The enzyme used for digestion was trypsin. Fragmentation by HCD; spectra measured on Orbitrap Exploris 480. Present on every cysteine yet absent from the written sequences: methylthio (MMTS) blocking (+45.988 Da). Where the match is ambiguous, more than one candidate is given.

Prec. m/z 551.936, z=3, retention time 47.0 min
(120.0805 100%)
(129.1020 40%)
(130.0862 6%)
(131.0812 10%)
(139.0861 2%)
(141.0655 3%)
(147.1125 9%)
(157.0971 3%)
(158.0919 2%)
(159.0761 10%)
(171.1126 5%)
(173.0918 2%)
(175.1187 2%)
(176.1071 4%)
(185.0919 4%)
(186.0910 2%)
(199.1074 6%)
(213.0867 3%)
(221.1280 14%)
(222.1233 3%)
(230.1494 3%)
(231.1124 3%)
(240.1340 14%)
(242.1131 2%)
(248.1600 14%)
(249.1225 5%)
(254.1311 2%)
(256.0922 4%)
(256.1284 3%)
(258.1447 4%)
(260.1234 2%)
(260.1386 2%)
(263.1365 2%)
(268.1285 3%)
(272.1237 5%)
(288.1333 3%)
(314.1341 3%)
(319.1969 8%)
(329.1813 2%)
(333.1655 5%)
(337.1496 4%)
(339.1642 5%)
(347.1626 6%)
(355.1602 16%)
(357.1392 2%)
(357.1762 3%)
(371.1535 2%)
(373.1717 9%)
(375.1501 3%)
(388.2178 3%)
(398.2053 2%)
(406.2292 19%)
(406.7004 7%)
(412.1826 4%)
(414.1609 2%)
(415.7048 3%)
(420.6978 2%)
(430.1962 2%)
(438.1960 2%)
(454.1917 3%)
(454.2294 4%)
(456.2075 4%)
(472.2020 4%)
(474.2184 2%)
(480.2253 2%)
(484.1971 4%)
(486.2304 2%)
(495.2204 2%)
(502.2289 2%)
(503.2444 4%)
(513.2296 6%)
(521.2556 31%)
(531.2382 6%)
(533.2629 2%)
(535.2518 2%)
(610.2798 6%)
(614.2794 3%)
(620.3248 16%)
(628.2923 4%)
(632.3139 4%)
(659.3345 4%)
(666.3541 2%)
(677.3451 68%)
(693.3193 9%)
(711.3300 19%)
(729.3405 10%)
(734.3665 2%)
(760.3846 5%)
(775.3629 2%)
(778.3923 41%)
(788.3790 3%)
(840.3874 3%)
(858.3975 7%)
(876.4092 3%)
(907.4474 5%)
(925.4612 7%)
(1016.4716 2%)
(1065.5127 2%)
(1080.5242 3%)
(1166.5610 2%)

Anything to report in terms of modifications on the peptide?
No.

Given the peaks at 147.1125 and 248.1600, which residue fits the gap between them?
For a gap of 101.0475, the match is threonine (T), with residue mass 101.0477.

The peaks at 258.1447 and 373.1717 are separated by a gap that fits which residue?
A difference of 115.0270 is observed; it matches aspartate (D), residue mass 115.0269.

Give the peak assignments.
147.11	y1 +K
248.16	y2 +T
319.20	y3 +A
406.23	y4 +S
521.26	y5 +D
620.32	y6 +V
677.35	y7 +G
778.39	y8 +T
925.46	y9 +F
258.14	b2 +EK
373.17	b3 +D
628.29	b6 +PTG
729.34	b7 +T
876.41	b8 +F
129.10	y1-18
130.09	y1-17
388.22	y4-18
503.24	y5-18
659.33	y7-18
760.38	y8-18
907.45	y9-18
454.23	y9-18^2+
1065.51	y11-18
533.26	y11-18^2+
1166.56	y12-18
632.31	y13-18^2+
240.13	b2-18
355.16	b3-18
610.28	b6-18
711.33	b7-18
858.40	b8-18
430.20	b8-17^2+
480.23	b9-18^2+
1016.47	b10-18
230.15	a2
131.08	internal TG-28
141.07	internal TG-18
157.10	internal GV
159.08	internal TG
171.11	internal PT-28
173.09	internal AT
185.09	internal DP-28
199.11	internal PT
213.09	internal DP
221.13	internal TF-28
231.11	internal TF-18
242.11	internal TGT-18
249.12	internal TF
256.13	internal PTG
260.12	internal TGT
272.12	internal GVD
314.13	internal DPT
357.18	internal PTGT
371.15	internal DPTG
375.15	internal DSAT
120.08	immonium F

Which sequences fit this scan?
EKDPTGTFTGVDSATK, 99%

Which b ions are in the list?
b2, b3, b6, b7 and b8.

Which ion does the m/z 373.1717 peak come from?
Peak m/z 373.1717 -> b3: the first 3 residues (EKD), charge 1+.